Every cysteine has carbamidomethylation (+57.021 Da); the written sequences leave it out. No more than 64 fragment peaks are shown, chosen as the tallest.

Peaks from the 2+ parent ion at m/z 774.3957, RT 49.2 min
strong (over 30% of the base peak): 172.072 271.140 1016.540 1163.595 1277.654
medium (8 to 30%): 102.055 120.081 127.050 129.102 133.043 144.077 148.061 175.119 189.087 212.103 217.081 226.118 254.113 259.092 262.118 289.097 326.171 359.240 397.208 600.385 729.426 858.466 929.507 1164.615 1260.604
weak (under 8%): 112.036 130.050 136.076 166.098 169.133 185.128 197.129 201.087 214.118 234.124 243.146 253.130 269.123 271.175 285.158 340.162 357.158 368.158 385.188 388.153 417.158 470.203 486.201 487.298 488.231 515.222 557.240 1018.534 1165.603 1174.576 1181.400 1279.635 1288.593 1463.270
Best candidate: NGVNFSAEELQAIR (0.99)
Mods: none; Matched intensity: 69%; Cleavages seen: 11 of 13; Precursor neutral mass: 1546.777 Da; Order not fixed by the main ion series: N1-G2, A12-I13
Fragment annotation: {"175.12": "y1", "359.24": "y3", "487.30": "y4", "600.39": "y5", "729.43": "y6", "858.47": "y7", "929.51": "y8", "1016.54": "y9", "1163.60": "y10", "1277.65": "y11", "172.07": "b2", "271.14": "b3", "385.19": "b4", "271.18": "y2-17", "253.13": "b3-18", "254.11": "b3-17", "368.16": "b4-17", "515.22": "b5-17", "144.08": "a2", "243.15": "a3", "185.13": "internal-AI", "201.09": "internal-AE", "214.12": "internal-VN", "234.12": "internal-NF-28", "259.09": "internal-EE", "262.12": "internal-NF", "102.06": "imm E", "120.08": "imm F"}

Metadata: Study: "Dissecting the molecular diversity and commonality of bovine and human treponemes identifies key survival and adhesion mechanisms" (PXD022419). Recorded for this sample: organism: Treponema pedis; material: cell pellet. The peptides come from proteins digested with trypsin. Data acquired on Q Exactive.